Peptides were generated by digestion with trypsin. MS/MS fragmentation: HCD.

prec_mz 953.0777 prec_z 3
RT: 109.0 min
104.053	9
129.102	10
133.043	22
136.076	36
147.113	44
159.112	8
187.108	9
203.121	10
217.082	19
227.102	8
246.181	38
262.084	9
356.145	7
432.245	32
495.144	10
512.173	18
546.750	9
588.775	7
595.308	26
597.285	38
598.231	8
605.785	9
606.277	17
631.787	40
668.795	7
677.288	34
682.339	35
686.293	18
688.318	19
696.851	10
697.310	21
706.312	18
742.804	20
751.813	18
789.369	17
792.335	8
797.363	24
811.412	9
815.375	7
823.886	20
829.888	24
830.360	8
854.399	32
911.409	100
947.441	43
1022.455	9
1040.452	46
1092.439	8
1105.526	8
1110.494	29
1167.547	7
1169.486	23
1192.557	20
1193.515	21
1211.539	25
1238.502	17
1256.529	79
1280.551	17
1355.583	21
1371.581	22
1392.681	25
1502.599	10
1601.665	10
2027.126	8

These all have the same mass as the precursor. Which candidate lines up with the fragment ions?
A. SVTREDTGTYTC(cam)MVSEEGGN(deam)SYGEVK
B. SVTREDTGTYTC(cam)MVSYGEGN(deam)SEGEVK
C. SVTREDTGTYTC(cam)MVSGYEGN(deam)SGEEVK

A, namely SVTREDTGTYTC(cam)MVSEEGGN(deam)SYGEVK. The number of matched b and y ions is 24 for A, 18 for B and 17 for C.

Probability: 0.99
Peak labels: 104.053 is Imm-M | 129.102 is y1-H2O | 133.043 is Imm-C(cam) | 136.076 is Imm-Y | 147.113 is y1 | 159.112 is a2 | 187.108 is b2 | 217.082 is internal DT | 246.181 is y2 | 262.084 is internal TC(cam) | 432.245 is y4 | 546.750 is b10-H2O++ | 595.308 is y5 | 606.277 is b11++ | 677.288 is b12-H2O++ | 682.339 is y6 | 686.293 is b12++ | 688.318 is b6 | 742.804 is b13-H2O++ | 751.813 is b13++ | 789.369 is b7 | 792.335 is b14-H2O++ | 797.363 is y7 | 854.399 is y8 | 911.409 is y9 | 947.441 is b9 | 1022.455 is y10-H2O | 1040.452 is y10 | 1110.494 is b10 | 1169.486 is y11 | 1211.539 is b11 | 1238.502 is y12-H2O | 1256.529 is y12 | 1355.583 is y13 | 1371.581 is b12 | 1502.599 is b13 | 1601.665 is b14